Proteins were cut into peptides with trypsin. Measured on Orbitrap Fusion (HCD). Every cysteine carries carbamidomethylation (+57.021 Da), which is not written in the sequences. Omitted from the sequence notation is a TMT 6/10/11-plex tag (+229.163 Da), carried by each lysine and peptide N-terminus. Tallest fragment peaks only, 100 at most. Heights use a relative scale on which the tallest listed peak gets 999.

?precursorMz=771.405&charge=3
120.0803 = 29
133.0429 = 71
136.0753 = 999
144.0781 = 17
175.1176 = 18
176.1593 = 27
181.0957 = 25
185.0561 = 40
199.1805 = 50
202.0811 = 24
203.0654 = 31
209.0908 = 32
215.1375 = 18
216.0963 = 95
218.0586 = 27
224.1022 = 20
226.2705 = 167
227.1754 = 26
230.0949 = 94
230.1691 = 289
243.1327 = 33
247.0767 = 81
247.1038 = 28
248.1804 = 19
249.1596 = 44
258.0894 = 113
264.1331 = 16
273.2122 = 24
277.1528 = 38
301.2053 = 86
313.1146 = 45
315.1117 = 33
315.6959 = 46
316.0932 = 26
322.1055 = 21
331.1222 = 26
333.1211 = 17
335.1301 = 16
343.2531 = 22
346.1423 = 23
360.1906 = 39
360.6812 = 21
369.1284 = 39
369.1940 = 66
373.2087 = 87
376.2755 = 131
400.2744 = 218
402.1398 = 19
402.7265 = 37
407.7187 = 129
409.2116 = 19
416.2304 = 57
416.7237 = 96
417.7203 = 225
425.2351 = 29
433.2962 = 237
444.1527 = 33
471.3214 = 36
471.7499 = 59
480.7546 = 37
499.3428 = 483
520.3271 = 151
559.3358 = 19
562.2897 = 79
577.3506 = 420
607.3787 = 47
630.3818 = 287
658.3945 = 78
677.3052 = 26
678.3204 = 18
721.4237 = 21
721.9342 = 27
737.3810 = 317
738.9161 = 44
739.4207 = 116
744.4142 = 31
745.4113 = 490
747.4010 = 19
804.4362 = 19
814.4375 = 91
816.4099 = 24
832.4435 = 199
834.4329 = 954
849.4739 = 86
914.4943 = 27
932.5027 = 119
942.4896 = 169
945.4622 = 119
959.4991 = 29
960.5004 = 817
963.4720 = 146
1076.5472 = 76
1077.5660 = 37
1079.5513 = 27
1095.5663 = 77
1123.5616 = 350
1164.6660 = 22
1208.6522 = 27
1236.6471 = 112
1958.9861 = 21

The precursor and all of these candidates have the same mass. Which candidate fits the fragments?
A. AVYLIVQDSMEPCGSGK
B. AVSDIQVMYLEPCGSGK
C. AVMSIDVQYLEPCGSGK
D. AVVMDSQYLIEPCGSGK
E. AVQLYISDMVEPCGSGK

(D)
Matches among the b and y ions: 11 for A, 13 for B, 13 for C, 18 for D and 11 for E.

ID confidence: 99%
What each peak is: 136.0753 imm(Y), 834.4329 y6, 960.5004 b7, 745.4113 b5, 499.3428 b3, 577.3506 y4, 1123.5616 b8, 737.3810 y5, 230.1691 whole tag, 630.3818 b4, 433.2962 y2, 417.7203 y6++, 400.2744 b2, 832.4435 b6, 942.4896 b7-H2O, 520.3271 y3, 963.4720 y7, 376.2755 y1, 932.5027 a7, 945.4622 y7-H2O, 258.0894 internal-PC, 1236.6471 b9, 216.0963 internal-SQ, 230.0949 internal-PC-CO, 814.4375 b6-H2O, 301.2053 b1, 1095.5663 a8, 133.0429 imm(C(cam)), 369.1940 y5++, 199.1805 internal-LI-CO, 313.1146 internal-DSQ-H2O, 249.1596 internal-YL-CO, 185.0561 internal-DS-H2O, 360.1906 y5-H2O++, 277.1528 internal-YL, 315.1117 internal-PCG, 444.1527 internal-EPCG, 243.1327 internal-IE, 203.0654 internal-DS, 218.0586 internal-CG, 1208.6522 a9, 331.1222 internal-DSQ, 227.1754 internal-LI, 273.2122 a1, 202.0811 internal-GSG, 346.1423 internal-VMD, 360.6812 y5-NH3++, 559.3358 y4-H2O, 215.1375 internal-IE-CO